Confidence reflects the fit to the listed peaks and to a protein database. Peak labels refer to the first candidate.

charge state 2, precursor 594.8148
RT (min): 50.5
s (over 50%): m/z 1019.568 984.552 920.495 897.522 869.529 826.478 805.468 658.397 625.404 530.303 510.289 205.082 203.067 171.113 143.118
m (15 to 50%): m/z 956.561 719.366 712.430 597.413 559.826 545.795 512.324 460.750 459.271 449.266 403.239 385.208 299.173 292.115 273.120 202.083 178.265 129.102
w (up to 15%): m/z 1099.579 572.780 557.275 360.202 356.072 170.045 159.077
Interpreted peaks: y_2 +DA at 205.082, y_3 +S at 292.115, b_4 at 512.324, b_5 +I at 625.404, b_6 +S at 712.430, b_7 +N at 826.478, b_8 +A at 897.522, b_8^2 at 449.266, b_9 +S at 984.552, b_10 +D at 1099.579, a_5 at 597.413, a_8 at 869.529, a_9 at 956.561, int(SNA) at 273.120
Top hit: LRELISNASDA, probability 65%; alternatively IRELISNASDA, probability 30%
The I/L forms fit the peaks equally well.
Likely co-fragmented peptide: AVVDFKAVQGR, charge 2, m/z 595.34; its peaks: b_2 at 171.113, y_3 at 360.202, b_4 at 385.208, y_4 at 459.271, y_5 at 530.303, y_7 at 805.468, y_8 at 920.495, y_9 at 1019.568

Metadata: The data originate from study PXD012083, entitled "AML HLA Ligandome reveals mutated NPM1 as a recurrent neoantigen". The material is from Homo sapiens. Recorded for this sample: clinical group: acute myeloid leukemia; extract: HLA-bound peptides (immunoprecipitation). Which protease was used? None; the peptides were measured undigested. Fragmented by HCD.